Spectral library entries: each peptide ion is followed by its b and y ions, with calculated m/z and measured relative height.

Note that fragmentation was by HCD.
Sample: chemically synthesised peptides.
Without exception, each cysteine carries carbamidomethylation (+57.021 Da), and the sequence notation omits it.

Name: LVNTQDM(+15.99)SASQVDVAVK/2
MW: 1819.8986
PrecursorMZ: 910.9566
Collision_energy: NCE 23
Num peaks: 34
147.113 21 y1
213.160 12 b2
246.181 22 y2
317.218 74 y3
327.203 22 b3
416.287 18 y4
428.250 14 b4
531.314 42 y5
556.309 21 b5
630.382 18 y6
671.336 18 b6
697.335 10 y13^2+
747.859 32 y14^2+
758.441 12 y7
804.880 100 y15^2+
818.371 10 b7
845.473 49 y8
854.415 8 y16^2+
905.403 7 b8
916.510 22 y9
976.440 15 b9
1003.542 36 y10
1063.472 6 b10
1150.577 24 y11
1191.531 6 b11
1265.604 53 y12
1290.599 17 b12
1393.663 18 y13
1405.626 7 b13
1494.710 14 y14
1504.695 18 b14
1575.732 7 b15
1608.753 1 y15
1674.800 4 b16

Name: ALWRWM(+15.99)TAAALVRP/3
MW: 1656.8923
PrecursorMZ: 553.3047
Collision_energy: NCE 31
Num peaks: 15
116.071 20 y1
185.128 25 b2
272.172 6 y2
371.240 24 y3
481.239 9 b7^2+
484.324 28 y4
527.309 11 b4
555.361 39 y5
626.398 82 y6
644.353 21 y11^2+
697.436 17 y7
713.388 9 b5
737.393 100 y12^2+
798.483 21 y8
1032.508 8 b8

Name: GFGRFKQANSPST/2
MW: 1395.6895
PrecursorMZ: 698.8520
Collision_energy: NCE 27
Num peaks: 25
205.097 2 b2
207.098 8 y2
304.150 100 y3
391.182 26 y4
418.220 7 b4
446.743 2 b8^2+
503.764 5 b9^2+
505.225 3 y5
547.281 23 b10^2+
565.288 6 b5
568.296 1 y10^2+
576.262 5 y6
595.807 18 b11^2+
596.807 6 y11^2+
639.323 37 b12^2+
670.341 1 y12^2+
693.383 21 b6
704.321 6 y7
821.442 15 b7
832.416 2 y8
892.479 9 b8
979.484 2 y9
1006.522 21 b9
1093.554 38 b10
1192.607 1 y11

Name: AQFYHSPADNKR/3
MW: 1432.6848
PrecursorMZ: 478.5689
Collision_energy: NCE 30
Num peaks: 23
175.119 27 y1
200.103 59 b2
209.132 12 y3^2+
266.646 3 y4^2+
302.164 1 y5^2+
303.214 5 y2
324.150 2 b5^2+
347.171 6 b3
350.690 27 y6^2+
367.666 2 b6^2+
394.206 17 y7^2+
417.257 19 y3
462.736 67 y8^2+
510.235 2 b4
532.284 15 y4
544.268 23 y9^2+
603.321 13 y5
617.802 100 y10^2+
647.294 4 b5
681.831 7 y11^2+
700.374 76 y6
787.406 49 y7
924.465 10 y8

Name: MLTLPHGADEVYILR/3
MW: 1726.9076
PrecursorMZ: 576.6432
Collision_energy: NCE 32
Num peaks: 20
175.119 9 y1
245.132 21 b2
282.679 1 y4^2+
288.203 6 y2
346.180 5 b3
401.287 8 y3
564.350 22 y4
586.807 54 y10^2+
635.333 100 y11^2+
663.419 7 y5
691.875 7 y12^2+
742.399 18 y13^2+
792.461 8 y6
798.941 14 y14^2+
907.488 7 y7
978.525 7 y8
1035.547 39 y9
1065.503 3 b10
1172.606 8 y10
1269.659 13 y11

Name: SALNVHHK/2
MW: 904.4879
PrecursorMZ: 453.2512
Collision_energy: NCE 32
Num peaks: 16
147.113 20 y1
159.076 77 b2
272.160 18 b3
284.172 64 y2
317.675 17 y5^2+
374.217 55 y6^2+
386.203 14 b4
409.735 18 y7^2+
421.231 56 y3
485.272 6 b5
520.299 36 y4
622.331 5 b6
634.342 100 y5
747.426 85 y6
759.390 4 b7
818.463 10 y7